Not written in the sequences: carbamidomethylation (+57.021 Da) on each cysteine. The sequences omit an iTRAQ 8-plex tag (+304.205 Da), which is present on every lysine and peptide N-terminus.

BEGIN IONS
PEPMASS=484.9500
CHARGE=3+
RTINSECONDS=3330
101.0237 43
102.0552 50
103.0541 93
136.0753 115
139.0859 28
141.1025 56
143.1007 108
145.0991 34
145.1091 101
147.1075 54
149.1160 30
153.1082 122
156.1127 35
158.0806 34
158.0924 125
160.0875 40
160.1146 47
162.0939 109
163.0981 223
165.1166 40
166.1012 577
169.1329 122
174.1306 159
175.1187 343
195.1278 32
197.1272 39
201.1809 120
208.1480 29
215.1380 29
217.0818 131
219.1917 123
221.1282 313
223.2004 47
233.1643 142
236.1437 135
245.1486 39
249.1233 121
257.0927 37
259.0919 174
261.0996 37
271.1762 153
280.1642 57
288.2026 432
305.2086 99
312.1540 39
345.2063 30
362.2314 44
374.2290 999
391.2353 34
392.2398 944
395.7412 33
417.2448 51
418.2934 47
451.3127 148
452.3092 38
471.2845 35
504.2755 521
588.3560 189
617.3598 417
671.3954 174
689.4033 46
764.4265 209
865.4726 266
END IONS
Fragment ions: nothing assigned
Assignment: unknown
Observed mass: 1451.828 Da

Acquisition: Protein digestion was performed with trypsin. Analysis was carried out on Q Exactive.